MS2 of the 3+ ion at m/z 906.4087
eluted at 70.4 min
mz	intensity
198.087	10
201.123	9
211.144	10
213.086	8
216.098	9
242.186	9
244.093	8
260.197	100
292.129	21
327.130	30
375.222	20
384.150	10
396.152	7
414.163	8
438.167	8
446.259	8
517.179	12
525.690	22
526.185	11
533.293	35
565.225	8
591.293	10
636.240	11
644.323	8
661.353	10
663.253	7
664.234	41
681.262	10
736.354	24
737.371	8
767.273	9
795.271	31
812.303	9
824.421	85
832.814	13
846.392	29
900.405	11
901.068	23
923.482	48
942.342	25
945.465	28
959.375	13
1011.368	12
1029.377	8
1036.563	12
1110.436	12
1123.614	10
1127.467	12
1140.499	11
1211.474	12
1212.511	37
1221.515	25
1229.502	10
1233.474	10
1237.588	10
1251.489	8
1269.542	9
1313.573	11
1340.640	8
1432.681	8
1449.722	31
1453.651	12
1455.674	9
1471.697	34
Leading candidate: QDGGGEHMFSVTPDNSLVYQSADLK + a sodium ion in place of a proton (+21.982 Da) (site open) - high, 90%
Measured neutral mass: 2716.204 Da
Fragment assignments: 260.197 = y2+; 824.421 = y7+; 923.482 = y8+; 664.234 = b7-NH3+; 533.293 = y5+; 1471.697 = y13+; 795.271 = b8-NH3+; 942.342 = b9-NH3+; 736.354 = y13++; 292.129 = internal-YQ; 375.222 = y3+; 959.375 = b9+; 832.814 = b16-NH3++; 1036.563 = y9+; 1127.467 = b11-H2O+; 526.185 = b6-H2O+; 900.405 = precursor-H2O+++; 1237.588 = y23++; 1123.614 = y10+; 1229.502 = b23++; 661.353 = y6+; 681.262 = b7+; 216.098 = a2+; 242.186 = y2-H2O+; 812.303 = b8+; 201.123 = internal-VT; 244.093 = b2+; 1029.377 = b10-NH3+; 446.259 = y4+; 644.323 = y6-NH3+; 663.253 = b7-H2O+

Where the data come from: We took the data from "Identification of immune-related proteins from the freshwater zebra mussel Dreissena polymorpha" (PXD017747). The sample was obtained from Dreissena polymorpha. Protease: trypsin. Source instrument: Q Exactive HF.